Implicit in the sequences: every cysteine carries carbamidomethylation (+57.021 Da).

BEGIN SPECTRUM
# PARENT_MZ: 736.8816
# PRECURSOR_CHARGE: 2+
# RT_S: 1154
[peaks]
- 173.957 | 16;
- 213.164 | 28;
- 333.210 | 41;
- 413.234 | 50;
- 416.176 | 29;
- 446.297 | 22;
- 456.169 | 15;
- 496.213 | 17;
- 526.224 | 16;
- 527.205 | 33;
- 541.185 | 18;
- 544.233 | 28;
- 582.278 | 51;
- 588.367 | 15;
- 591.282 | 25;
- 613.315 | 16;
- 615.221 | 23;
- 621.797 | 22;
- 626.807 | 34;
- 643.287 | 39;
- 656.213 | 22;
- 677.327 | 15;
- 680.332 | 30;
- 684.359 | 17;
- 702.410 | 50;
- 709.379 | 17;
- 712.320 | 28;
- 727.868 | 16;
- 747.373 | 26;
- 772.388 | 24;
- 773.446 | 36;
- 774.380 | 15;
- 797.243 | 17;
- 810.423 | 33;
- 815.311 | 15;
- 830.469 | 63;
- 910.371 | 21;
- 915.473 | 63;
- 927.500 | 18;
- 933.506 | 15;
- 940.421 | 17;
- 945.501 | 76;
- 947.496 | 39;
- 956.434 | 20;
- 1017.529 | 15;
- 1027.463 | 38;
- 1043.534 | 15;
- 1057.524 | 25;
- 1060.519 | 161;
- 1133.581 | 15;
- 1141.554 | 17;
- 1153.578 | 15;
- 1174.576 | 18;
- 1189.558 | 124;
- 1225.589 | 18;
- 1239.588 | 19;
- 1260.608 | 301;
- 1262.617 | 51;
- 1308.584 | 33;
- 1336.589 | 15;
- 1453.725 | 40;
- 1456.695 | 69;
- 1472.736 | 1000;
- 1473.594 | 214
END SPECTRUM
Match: LVAEDDGANAAIVSK
How sure: very high
Elemental formula: C62H105N17O24
Calculated monoisotopic mass: 1471.7518 Da
Matched intensity: 33%
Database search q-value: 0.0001
Organism: Periconia digitata
Observed mass: 1471.749 Da
Order not fixed by the main ion series: V13-K15
Fragment matches:
y3	333.21
b4	413.23
y4	446.30
y6	588.37
y13-H2O²⁺	621.80
b6	643.29
y14²⁺	680.33
y7	702.41
parent-H2O²⁺	727.87
y8	773.45
y9	830.47
y10-H2O	927.50
y10	945.50
b10	956.43
b11	1027.46
y11	1060.52
y12	1189.56
y13	1260.61

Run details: The sample analysed here came from Periconia digitata. Conditions of this sample: strain: Y3 (CNCM I-4278); material: mycelium. The protease here was trypsin. Instrument | timsTOF Pro.